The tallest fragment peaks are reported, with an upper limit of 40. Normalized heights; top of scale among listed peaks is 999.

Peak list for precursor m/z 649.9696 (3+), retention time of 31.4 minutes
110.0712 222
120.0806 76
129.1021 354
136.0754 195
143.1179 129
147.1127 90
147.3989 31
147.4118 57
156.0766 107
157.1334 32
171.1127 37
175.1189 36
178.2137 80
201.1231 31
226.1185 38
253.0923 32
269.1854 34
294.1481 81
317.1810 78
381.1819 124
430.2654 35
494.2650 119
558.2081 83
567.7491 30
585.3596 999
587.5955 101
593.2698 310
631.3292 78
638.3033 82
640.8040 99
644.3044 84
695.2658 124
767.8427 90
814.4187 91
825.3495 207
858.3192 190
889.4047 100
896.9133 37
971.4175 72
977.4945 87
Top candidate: GLKDESLAYIYHC(+57.02)QNH
Match confidence: 99%
Calculated monoisotopic mass: 1946.8945 Da; Bonds covered: 9 of 15; Residues the ladder does not order: G1-L2, E5-A8, C13-N15
Interpreted peaks: 110.07 is imm H, 136.08 is imm Y, 143.12 is a2, 156.08 is y1, 171.11 is b2, 253.09 is y2-NH3, 558.21 is y4, 567.75 is y8^2, 593.27 is y14^3, 644.30 is p-NH3^3, 695.27 is y5, 767.84 is y12^2, 814.42 is b8, 825.35 is y13^2, 858.32 is y6, 889.40 is y14^2, 896.91 is b15^2, 971.42 is y7, 977.49 is b9

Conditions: The peptide ions were fragmented by HCD; the mass spectrometer was Orbitrap Fusion ETD. Sample: chemically synthesised peptides.